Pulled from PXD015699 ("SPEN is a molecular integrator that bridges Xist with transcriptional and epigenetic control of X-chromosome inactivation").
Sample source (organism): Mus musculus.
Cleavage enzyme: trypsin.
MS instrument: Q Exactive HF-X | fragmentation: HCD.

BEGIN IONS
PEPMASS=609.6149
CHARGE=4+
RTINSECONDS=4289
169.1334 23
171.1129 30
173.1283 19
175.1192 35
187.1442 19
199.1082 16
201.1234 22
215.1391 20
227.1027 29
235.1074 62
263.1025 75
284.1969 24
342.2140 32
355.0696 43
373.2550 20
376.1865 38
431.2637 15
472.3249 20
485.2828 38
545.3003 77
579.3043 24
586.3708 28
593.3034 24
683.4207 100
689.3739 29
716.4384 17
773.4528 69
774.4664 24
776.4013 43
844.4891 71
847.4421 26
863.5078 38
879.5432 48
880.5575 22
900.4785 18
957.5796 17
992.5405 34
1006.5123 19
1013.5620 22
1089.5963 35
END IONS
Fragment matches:
* 175.12 = y1 +R
* 373.26 = y3 +VV
* 472.32 = y4 +V
* 586.37 = y5 +N
* 683.42 = y6 +P
* 342.21 = y6²⁺
* 879.54 = y8 +PV
* 171.11 = b2 +VA
* 284.20 = b3 +I
* 431.26 = b4 +F
Leading candidate: VAIFIEKTKDGQILPVPNVVVR
Confidence in the match: good, 90%
Next best: nothing close
Calculated mass: 2434.4312 Da; Precursor error: -0.3 ppm; Matched intensity: 26%; Backbone bonds with an ion: 9 of 21; From protein: Protein RCC2 (Rcc2, Q8BK67); Location: 310-331; Protein's organism: Mus musculus; Measured neutral mass: 2434.430 Da
Probable second peptide in the scan: DFLAGGVAAAISK/2 at m/z 610.34, with b2 263.10, b3 376.19, y9 773.45, y10 844.49, y11 957.58